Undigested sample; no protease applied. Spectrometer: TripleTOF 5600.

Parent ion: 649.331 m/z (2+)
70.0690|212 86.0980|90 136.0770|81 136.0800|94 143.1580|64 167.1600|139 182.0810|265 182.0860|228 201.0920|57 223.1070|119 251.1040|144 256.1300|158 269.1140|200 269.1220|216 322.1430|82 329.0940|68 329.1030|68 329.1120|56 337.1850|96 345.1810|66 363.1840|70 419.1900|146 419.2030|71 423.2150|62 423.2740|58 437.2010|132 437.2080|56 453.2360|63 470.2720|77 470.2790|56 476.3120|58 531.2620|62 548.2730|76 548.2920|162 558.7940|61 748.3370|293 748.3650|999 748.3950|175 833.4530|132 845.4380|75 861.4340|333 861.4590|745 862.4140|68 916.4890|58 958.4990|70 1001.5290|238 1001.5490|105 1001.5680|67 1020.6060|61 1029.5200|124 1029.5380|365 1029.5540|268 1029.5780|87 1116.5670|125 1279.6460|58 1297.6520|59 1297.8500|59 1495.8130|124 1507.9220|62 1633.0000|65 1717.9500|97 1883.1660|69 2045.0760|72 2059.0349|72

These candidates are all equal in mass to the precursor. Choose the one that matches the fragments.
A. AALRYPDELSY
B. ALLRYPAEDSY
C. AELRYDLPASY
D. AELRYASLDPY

C, namely AELRYDLPASY. The number of matched b and y ions is 5 for A, 5 for B, 10 for C and 4 for D.

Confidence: 99%
Explained peaks: 182.08 (y_1), 269.11 (y_2), 437.20 (y_4), 470.27 (b_4), 748.37 (b_6), 861.43 (b_7), 958.50 (b_8), 1029.54 (b_9), 1116.57 (b_10), 558.79 (b_10^2+), 251.10 (y_2-H2O), 322.14 (y_3-H2O), 419.19 (y_4-H2O), 833.45 (a_7), 256.13 (int(PAS)), 86.10 (imm. L/I), 136.08 (imm. Y)